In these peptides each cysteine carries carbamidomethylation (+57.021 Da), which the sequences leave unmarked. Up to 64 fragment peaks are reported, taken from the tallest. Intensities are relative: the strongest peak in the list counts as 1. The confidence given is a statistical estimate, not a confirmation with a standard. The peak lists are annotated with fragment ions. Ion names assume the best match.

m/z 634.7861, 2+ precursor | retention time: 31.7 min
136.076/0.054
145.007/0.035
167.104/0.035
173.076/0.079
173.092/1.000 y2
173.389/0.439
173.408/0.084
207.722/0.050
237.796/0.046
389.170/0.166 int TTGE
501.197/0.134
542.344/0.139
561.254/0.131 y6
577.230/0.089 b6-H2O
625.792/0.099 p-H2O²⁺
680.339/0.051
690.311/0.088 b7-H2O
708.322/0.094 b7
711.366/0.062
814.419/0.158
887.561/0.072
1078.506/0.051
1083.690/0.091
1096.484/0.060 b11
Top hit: SSSEFGITTGEPG (prob. 60%)
Measured neutral mass: 1267.558 Da

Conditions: The origin of the sample is Ferrimicrobium acidiphilum DSM 19497. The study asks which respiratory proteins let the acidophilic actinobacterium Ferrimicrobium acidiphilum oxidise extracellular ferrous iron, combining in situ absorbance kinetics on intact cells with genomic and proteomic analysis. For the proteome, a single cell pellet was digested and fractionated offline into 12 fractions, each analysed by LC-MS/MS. Conditions of this sample: run type: fraction series; strain: DSM 19497; material: cells; fraction: basic reverse phase fraction 04. Cleaved with trypsin. Spectra were recorded on Orbitrap Fusion using HCD fragmentation.